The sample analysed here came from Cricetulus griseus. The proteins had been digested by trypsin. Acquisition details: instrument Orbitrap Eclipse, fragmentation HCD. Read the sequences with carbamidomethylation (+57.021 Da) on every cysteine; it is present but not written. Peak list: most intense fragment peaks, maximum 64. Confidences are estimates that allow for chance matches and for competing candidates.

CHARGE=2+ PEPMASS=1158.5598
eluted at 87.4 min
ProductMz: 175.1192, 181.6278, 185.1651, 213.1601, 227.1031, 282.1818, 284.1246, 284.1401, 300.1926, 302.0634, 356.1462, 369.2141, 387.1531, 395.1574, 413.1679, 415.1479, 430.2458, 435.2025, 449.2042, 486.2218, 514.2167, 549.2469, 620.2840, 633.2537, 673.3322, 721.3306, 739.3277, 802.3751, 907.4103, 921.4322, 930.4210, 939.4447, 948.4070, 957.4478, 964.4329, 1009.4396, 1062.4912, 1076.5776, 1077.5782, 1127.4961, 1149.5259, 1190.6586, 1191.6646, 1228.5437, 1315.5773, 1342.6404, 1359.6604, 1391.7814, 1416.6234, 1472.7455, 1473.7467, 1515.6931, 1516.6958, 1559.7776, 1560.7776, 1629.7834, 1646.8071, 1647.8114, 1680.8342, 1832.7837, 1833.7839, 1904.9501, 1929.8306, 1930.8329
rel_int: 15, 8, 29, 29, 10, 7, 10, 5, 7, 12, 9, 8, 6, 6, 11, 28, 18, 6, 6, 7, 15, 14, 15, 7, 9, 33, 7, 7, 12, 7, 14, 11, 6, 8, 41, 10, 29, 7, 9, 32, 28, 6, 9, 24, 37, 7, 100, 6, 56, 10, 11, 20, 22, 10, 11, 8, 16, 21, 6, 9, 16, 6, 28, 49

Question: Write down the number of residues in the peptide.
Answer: It contains 21 residues.

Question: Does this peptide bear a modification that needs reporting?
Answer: None to report.

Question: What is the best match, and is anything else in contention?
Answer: GPEEGSLSSLPISPYENEPWK 0.99

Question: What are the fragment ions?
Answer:
430.2458: y3 +PWK
673.3322: y5 +NE
802.3751: y6 +E
1062.4912: y8 +PY
1149.5259: y9 +S
1359.6604: y11 +PI
1472.7455: y12 +L
1559.7776: y13 +S
1646.8071: y14 +S
284.1246: b3 +GPE
413.1679: b4 +E
957.4478: b10
948.4070: y7-NH3
1342.6404: y11-NH3
1629.7834: y14-NH3
395.1574: b4-H2O
739.3277: b8-H2O
939.4447: b10-H2O
356.1462: int PEE
633.2537: int PYENE
1473.7467: y12+i
1560.7776: y13+i
1647.8114: y14+i

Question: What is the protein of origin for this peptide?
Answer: Small ribosomal subunit protein mS40 (Mrps18b, A0A061IKJ3), residues 34 to 54.

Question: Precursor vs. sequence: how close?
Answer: The m/z calculates to 1158.5552, so the error is +4.0 ppm.

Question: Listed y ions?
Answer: y3, y5, y6, y8, y9, y11, y12, y13 and y14.